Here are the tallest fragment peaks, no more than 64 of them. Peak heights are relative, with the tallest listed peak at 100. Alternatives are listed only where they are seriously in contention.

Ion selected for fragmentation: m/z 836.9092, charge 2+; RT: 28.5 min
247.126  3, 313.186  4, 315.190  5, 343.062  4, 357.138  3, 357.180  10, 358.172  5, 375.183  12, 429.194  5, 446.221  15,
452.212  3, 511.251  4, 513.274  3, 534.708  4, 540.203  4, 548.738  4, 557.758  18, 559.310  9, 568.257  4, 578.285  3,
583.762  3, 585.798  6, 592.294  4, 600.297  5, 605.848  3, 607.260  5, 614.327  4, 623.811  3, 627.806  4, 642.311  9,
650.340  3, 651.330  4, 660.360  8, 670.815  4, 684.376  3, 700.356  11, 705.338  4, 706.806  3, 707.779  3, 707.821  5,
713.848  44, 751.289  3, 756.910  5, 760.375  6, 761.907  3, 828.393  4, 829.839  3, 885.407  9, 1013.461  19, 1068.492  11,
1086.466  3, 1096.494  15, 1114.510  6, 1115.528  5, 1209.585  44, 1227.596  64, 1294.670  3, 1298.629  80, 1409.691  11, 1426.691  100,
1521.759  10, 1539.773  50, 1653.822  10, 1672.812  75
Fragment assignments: 247.126 -> y2+ | 375.183 -> y3+ | 446.221 -> y4+ | 559.310 -> y5+ | 660.360 -> y6+ | 513.274 -> b5+ | 642.311 -> b6+ | 885.407 -> b9+ | 1013.461 -> b10+ | 1114.510 -> b11+ | 557.758 -> b11++ | 1227.596 -> b12+ | 1298.629 -> b13+ | 1426.691 -> b14+ | 713.848 -> b14++ | 1539.773 -> b15+ | 357.180 -> y3-H2O+ | 429.194 -> y4-NH3+ | 1096.494 -> b11-H2O+ | 1209.585 -> b12-H2O+ | 705.338 -> b14-NH3++ | 1521.759 -> b15-H2O+ | 614.327 -> a6+ | 828.393 -> p-NH3++ | 1672.812 -> p+ | 313.186 -> internal LAQ
Best candidate: RLGGEEGGEQTLAQLD
How sure: high
Chemical formula: C68H113N21O28
Mass error: -1.5 ppm
Cleavages seen: 9 of 15
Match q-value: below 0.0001

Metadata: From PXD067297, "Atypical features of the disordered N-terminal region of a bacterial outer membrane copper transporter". Sample: Caulobacter vibrioides NA1000. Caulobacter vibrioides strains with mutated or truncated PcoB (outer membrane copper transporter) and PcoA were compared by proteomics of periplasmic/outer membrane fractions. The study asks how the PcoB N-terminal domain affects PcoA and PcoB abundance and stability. Sample conditions: strain: NA1000; medium: PYE. Enzymatic digestion was performed using trypsin. Instrument of acquisition: timsTOF Pro.